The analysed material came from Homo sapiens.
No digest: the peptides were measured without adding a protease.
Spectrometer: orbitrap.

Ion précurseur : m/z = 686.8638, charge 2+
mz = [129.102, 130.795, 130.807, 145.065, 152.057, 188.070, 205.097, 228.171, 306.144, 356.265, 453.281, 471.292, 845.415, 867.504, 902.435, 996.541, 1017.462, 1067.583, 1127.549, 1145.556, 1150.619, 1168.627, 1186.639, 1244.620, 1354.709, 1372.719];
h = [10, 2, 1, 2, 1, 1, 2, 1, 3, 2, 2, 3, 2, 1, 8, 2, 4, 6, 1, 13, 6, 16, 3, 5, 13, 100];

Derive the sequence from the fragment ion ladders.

The 2+ precursor at m/z 686.8638 corresponds to a neutral mass of 1371.713 Da.

Take water plus a proton (19.018) as the start and read the y series from the C-terminus:
y1 205.097: +186.079 = W
y2 306.144: +101.047 = T
y 845.415: +539.271 = an open gap
y 902.435: +57.020 = G
y 1017.462: +115.027 = D
y 1145.556: +128.094 = K
y 1244.620: +99.064 = V
Subtracting the last y ion from MH+: 128.10 = K

For the b series, read from the N-terminus and start from a proton (1.007):
b2 228.171: +227.164 = a gap, perhaps K + V
b3 356.265: +128.094 = K
b4 471.292: +115.027 = D
b 867.504: +396.212 = an open gap
b 996.541: +129.037 = E
b 1067.583: +71.042 = A
b 1168.627: +101.044 = T
Remainder from the last b ion to MH+ minus water: 186.08 = W

From b 867.504, y 845.415 and the neutral mass: 339.19 = an open gap

Partial sequence: KVKDG<339.19>EATW.

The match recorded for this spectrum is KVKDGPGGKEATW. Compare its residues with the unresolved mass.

339.19 Da is PGGK, whose residues add up to 339.191.
The whole peptide comes to 1371.715 Da, against 1371.713 measured.

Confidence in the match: high
Fragment matches: 205.097 is y(1), 228.171 is b(2), 306.144 is y(2), 356.265 is b(3), 453.281 is b(4)-H2O, 471.292 is b(4), 845.415 is y(8), 867.504 is b(9), 902.435 is y(9), 996.541 is b(10), 1017.462 is y(10), 1067.583 is b(11), 1127.549 is y(11)-H2O, 1145.556 is y(11), 1150.619 is b(12)-H2O, 1168.627 is b(12), 1244.620 is y(12), 1372.719 is p